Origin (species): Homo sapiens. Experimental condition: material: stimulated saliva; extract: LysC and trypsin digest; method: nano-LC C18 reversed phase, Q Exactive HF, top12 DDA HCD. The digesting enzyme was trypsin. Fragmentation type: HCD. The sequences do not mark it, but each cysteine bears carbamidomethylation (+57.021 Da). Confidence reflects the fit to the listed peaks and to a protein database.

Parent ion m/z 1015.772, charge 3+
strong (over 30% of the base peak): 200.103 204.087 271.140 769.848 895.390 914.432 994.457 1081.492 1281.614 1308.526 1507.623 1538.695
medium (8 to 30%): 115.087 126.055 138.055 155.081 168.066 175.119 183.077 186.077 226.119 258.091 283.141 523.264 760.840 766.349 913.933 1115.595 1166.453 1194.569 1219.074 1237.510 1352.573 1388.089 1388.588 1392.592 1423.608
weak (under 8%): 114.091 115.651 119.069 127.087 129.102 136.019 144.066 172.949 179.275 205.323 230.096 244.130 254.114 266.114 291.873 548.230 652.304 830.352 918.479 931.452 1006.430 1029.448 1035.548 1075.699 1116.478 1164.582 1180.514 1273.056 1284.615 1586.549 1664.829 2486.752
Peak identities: 1081.492 = y9; 895.390 = y7; 1507.623 = b14; 1538.695 = y13; 200.103 = b2; 271.140 = b3; 914.432 = b9; 1281.614 = y11; 994.457 = y8; 769.848 = y13^2; 1352.573 = y23^2; 1194.569 = y10; 1423.608 = y25^2; 766.349 = y6; 183.077 = b2-NH3; 1388.588 = y24^2 iso1; 1392.592 = b13; 175.119 = y1; 523.264 = y4; 1388.089 = y24^2; 258.091 = internal-PC; 760.840 = y13-H2O^2; 1029.448 = b10; 230.096 = internal-PC-CO; 1116.478 = b11; 652.304 = y5; 254.114 = b3-NH3
Putative peptide: AQAACANARN(+0.98)SFEDPCSLSVENENYAR
How sure: 0.80
Could also be: AQAACAN(+0.98)ARNSFEDPCSLSVENENYAR 0.20
Observed mass: 3044.294 Da